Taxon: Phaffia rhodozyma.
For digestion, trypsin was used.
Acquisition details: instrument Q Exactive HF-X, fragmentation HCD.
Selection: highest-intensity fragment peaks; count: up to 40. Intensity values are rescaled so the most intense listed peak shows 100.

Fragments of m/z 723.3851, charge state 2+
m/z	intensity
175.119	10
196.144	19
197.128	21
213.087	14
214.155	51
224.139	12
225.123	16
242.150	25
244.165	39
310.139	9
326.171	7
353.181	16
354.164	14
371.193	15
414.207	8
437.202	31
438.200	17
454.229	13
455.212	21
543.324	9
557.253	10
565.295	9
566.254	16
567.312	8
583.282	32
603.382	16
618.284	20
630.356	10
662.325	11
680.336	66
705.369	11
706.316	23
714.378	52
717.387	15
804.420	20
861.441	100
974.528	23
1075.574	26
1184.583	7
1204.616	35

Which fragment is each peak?
244.165 y2+
543.324 y4+
630.356 y5+
717.387 y6+
804.420 y7+
861.441 y8+
974.528 y9+
1075.574 y10+
1204.616 y11+
242.150 b2+
371.193 b3+
224.139 b2-H2O+
225.123 b2-NH3+
353.181 b3-H2O+
354.164 b3-NH3+
454.229 b4-H2O+
455.212 b4-NH3+
567.312 b5-H2O+
1184.583 b11-H2O+
214.155 a2+
714.378 precursor-H2O++

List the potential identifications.
QIETLGSSSGK[GG]PK (prob. 99%)

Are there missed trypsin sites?
No missed cleavages.

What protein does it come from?
Peptidyl-prolyl cis-trans isomerase (A0A0F7SQI1), residues 175 to 187.

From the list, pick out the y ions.
y2, y4, y5, y6, y7, y8, y9, y10 and y11.

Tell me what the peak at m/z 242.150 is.
The m/z 242.150 peak is b2+, meaning the first 2 residues (QI), charge 1+.